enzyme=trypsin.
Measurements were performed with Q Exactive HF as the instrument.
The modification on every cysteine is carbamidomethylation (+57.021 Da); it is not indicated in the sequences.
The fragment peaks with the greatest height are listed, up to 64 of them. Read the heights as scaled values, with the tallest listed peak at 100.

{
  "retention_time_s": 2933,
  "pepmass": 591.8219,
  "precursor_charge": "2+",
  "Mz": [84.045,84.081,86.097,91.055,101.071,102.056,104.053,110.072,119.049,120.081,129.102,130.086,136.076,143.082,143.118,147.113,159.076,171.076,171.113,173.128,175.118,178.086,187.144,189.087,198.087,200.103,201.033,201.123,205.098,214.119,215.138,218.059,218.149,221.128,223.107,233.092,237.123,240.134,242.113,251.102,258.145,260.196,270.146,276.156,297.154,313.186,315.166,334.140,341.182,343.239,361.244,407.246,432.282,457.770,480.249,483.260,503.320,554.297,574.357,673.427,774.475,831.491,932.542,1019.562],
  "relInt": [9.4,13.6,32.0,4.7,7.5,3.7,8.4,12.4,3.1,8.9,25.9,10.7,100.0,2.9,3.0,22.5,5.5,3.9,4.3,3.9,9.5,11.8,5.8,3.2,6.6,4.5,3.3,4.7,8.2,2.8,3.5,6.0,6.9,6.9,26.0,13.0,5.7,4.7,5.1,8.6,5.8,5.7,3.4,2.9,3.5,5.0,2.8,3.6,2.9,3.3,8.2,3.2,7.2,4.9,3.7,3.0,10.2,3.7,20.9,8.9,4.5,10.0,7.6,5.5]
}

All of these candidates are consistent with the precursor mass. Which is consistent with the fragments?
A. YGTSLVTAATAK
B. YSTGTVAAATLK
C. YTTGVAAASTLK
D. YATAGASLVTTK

Best fit: B

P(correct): 99%
Peak identities: [(84.08, "immonium K-NH3"), (86.10, "immonium L/I"), (129.10, "y1-H2O"), (130.09, "y1-NH3"), (136.08, "immonium Y"), (143.08, "internal AA"), (143.12, "internal VA-CO"), (147.11, "y1"), (159.08, "internal TG"), (171.08, "internal ST-H2O"), (171.11, "internal VA"), (173.13, "internal TV-CO"), (187.14, "internal TL-CO"), (189.09, "internal ST"), (201.12, "internal TV"), (214.12, "internal AAA"), (215.14, "internal TL"), (223.11, "a2"), (233.09, "b2-H2O"), (240.13, "internal GTV-H2O"), (251.10, "b2"), (258.15, "internal GTV"), (260.20, "y2"), (313.19, "internal VAAA"), (315.17, "internal AAAT"), (334.14, "b3-H2O"), (343.24, "y3-H2O"), (361.24, "y3"), (407.25, "y9-H2O²⁺"), (432.28, "y4"), (457.77, "y10-H2O²⁺"), (503.32, "y5"), (574.36, "y6"), (673.43, "y7"), (774.48, "y8"), (831.49, "y9"), (932.54, "y10"), (1019.56, "y11")]